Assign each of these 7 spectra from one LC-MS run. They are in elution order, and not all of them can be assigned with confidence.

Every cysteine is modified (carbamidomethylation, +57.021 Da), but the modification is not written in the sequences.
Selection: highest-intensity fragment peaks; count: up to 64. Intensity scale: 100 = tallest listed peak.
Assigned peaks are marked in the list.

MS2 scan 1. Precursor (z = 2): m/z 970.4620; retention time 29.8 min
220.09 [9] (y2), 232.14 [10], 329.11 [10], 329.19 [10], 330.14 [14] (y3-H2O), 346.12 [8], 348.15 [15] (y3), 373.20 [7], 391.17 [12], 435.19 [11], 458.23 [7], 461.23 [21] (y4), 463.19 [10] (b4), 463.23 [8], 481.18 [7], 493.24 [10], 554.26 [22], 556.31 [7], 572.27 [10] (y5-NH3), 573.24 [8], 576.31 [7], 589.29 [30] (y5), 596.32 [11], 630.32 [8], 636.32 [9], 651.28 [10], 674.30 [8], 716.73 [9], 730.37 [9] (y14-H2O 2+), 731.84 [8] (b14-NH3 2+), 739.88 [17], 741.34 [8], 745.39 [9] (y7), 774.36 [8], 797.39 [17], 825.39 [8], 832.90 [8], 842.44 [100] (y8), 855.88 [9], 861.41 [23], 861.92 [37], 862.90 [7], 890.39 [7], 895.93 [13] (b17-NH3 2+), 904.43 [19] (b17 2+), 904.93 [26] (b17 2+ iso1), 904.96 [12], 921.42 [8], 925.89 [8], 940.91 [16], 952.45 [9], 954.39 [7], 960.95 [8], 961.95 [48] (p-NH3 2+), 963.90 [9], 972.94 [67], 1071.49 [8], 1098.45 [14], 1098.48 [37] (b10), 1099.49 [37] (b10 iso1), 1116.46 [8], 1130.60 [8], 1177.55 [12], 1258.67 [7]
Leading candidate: FEGEPATHTQPGVQLQSN [0.90]
Chemical formula: C83H126N24O30
Bonds covered: 8 of 17
Source protein: Septin-6 (SEPTIN6, Q14141)
Position in protein: 67-84
Species: Homo sapiens
Neutral mass: 1938.909 Da
Stretches of unproven order: F1-E4, P5-Q10, G12-V13

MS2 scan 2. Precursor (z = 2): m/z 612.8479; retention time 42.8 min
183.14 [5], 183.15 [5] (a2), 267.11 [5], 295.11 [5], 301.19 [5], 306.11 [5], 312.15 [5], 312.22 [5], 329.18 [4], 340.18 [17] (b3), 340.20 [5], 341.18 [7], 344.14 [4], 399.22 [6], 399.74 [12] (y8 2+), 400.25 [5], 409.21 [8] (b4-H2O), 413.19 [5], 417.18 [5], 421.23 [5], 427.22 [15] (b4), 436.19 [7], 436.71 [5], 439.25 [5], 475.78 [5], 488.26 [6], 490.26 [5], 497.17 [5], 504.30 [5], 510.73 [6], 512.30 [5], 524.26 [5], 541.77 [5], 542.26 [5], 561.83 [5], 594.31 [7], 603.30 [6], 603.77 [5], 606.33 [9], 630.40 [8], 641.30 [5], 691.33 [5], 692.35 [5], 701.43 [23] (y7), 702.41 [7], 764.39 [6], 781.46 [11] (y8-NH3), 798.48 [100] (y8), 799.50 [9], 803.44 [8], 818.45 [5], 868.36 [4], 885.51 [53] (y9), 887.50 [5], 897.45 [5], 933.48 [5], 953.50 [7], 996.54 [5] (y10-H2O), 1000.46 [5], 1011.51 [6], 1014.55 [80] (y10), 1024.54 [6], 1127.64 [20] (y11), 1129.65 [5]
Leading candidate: PIESPGGSVLLR [0.90]
Chemical formula: C54H93N15O17
Bonds covered: 5 of 11
Source protein: E3 ubiquitin-protein ligase HUWE1 (HUWE1, Q7Z6Z7)
Position in protein: 861-872
Species: Homo sapiens
Neutral mass: 1223.681 Da
Stretches of unproven order: G6-R12

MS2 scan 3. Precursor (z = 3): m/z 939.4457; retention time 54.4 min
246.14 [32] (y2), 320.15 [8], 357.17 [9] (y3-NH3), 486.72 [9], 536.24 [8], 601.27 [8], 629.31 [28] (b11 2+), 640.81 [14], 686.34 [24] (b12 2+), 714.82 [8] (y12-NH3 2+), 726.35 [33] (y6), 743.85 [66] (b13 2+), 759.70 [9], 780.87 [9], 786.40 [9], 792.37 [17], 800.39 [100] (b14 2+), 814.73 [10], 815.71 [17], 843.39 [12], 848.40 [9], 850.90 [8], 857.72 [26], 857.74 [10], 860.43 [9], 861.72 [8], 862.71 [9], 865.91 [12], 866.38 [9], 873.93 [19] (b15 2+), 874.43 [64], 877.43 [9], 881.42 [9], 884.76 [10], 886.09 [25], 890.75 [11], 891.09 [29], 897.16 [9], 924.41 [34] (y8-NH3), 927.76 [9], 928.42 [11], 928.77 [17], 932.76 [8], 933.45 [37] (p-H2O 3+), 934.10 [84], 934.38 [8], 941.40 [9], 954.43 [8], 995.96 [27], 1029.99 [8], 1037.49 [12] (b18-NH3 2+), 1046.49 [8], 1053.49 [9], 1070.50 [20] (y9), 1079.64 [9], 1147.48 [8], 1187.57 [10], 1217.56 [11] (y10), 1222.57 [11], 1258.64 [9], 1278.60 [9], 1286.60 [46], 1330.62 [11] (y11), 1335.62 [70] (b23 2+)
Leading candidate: YGVKPHDIFEANDLFENTNHTQVQ [0.90]
Chemical formula: C125H182N34O41
Bonds covered: 8 of 23
Source protein: Calponin-1 (CNN1, P51911)
Position in protein: 98-121
Species: Homo sapiens
Neutral mass: 2815.315 Da
Stretches of unproven order: Y1-A11, E16-T18, N19-Q22

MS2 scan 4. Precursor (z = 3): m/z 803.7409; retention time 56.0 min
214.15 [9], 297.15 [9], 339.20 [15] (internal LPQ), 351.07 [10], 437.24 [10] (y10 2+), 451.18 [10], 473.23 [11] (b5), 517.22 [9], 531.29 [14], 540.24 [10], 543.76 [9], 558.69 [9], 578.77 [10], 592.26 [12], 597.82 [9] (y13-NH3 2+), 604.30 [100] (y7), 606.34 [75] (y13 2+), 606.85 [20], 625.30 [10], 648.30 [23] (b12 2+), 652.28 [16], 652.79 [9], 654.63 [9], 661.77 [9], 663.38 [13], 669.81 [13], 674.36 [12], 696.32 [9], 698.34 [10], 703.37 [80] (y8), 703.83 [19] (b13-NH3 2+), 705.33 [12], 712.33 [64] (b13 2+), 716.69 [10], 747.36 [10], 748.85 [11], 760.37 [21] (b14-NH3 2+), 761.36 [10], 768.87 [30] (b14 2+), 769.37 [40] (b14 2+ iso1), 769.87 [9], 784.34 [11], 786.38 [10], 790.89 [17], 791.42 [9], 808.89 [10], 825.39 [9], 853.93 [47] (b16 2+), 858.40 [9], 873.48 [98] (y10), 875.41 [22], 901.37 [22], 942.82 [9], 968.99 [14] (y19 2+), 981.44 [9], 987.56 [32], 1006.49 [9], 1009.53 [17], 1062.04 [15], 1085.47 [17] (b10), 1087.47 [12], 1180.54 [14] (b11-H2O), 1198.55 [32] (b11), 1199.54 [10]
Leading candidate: SSIGQSCHLDLPQIAVVGGQSAGK [0.90]
Chemical formula: C101H169N31O35S
Bonds covered: 8 of 23
Source protein: Dynamin-2 (DNM2, P50570)
Position in protein: 21-44
Species: Homo sapiens
Neutral mass: 2408.201 Da
Stretches of unproven order: S1-Q5, S6-D10, A15-V16, G18-K24

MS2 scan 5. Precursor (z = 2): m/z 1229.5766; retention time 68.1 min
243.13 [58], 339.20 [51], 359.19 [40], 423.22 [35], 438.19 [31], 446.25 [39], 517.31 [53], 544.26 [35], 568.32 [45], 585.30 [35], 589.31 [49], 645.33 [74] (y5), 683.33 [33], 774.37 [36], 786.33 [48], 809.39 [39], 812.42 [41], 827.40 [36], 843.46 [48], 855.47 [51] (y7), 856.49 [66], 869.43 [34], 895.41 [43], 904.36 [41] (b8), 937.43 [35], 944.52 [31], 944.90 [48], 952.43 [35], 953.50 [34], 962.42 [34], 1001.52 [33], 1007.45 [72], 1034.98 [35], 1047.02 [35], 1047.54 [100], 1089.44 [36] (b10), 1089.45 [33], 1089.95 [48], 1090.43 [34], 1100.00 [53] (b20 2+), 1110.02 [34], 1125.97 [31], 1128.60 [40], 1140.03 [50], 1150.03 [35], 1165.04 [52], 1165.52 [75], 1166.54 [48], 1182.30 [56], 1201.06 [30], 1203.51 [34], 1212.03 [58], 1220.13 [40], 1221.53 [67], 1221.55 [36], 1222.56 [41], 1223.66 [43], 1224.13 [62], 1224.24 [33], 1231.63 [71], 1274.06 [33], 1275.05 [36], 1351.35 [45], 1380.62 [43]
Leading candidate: YLCGAHSDGQLQEGSPIQAWQL [0.60]
Neutral mass: 2457.139 Da

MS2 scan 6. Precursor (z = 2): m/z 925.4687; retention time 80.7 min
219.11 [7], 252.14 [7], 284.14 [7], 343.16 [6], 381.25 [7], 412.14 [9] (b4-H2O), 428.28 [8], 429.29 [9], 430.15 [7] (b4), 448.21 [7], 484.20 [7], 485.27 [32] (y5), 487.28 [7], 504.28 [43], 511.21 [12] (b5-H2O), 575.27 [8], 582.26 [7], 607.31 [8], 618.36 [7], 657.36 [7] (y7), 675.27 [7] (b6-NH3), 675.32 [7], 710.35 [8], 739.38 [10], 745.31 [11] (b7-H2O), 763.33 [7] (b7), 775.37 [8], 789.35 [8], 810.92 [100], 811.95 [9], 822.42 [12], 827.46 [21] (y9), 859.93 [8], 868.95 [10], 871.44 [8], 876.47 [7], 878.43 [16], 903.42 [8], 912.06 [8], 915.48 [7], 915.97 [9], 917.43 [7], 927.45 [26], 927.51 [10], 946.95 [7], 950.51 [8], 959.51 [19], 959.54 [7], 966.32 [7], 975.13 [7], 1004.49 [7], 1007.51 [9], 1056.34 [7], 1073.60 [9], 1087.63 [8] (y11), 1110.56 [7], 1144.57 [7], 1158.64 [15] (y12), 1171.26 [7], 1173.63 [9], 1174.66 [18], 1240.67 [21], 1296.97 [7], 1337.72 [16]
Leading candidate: ENN[+0.9840]AVYAFLGLTAPPGSK [0.50]; or EN[+0.9840]NAVYAFLGLTAPPGSK [0.40]
Source protein: Adapter SH3BGRL (SH3BGRL, O75368)
Position in protein: 87-104
Species: Homo sapiens
Neutral mass: 1848.923 Da

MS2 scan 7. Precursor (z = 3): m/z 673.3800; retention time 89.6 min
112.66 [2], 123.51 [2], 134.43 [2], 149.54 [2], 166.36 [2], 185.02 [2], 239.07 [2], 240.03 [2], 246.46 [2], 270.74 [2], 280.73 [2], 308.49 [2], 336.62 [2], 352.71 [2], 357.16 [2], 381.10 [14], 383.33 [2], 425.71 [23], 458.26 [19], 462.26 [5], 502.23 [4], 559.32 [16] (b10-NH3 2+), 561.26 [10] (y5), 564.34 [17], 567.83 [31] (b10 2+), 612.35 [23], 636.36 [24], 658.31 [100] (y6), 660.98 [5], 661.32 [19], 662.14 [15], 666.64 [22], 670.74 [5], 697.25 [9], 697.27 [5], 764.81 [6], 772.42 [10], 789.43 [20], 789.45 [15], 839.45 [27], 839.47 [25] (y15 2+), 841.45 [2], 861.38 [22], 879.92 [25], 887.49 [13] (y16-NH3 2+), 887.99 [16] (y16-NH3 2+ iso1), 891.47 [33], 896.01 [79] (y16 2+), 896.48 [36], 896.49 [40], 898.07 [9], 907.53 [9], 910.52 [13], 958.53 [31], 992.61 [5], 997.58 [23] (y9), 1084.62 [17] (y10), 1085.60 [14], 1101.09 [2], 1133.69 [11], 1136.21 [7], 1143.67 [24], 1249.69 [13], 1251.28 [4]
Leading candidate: NIITEIIHSILLPNQN[+0.9840]GK [0.20]; or NIITEIIHSILLPN[+0.9840]QNGK [0.10]
Neutral mass: 2017.118 Da

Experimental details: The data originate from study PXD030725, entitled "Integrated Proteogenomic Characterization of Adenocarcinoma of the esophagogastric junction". The sample is from Homo sapiens. Sample details: material: esophagogastric junction tissue. Proteins were digested with trypsin. The mass spectrometer was autoflex.